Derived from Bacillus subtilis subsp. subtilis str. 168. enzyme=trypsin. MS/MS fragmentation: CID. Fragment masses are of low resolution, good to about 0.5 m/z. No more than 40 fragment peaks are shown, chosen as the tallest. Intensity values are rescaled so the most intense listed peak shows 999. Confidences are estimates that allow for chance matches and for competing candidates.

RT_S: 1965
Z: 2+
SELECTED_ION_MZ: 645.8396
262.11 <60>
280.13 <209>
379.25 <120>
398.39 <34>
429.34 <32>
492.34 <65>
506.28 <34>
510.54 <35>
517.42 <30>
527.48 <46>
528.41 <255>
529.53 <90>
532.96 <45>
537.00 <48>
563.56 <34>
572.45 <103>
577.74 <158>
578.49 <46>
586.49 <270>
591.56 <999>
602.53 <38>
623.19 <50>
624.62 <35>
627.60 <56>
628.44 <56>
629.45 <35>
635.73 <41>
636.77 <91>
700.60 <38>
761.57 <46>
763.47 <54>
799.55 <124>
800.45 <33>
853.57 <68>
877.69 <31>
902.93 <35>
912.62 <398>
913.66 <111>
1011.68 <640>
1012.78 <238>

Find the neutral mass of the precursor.
Result 1289.665 Da; calc: (m/z − 1.00728) × 2.

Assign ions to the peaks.
280.13 y2 +C[+57.0215]T; 379.25 y3 +V; 492.34 y4 +I; 591.56 y5 +V; 763.47 y7 +GD; 528.41 b5; 799.55 b8 +GDV; 912.62 b9 +I; 1011.68 b10 +V; 586.49 b11++ +C[+57.0215]; 262.11 y2-H2O; 398.39 b4-NH3; 510.54 b5-H2O; 636.77 parent-H2O++; 529.53 b5 M+1; 800.45 b8 M+1; 913.66 b9 M+1; 1012.78 b10 M+1

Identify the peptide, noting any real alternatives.
KTANIGDVIVC[+57.0215]T
Confidence in the match: 99%
Could also be: none

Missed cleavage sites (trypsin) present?
It contains 1, located after K1.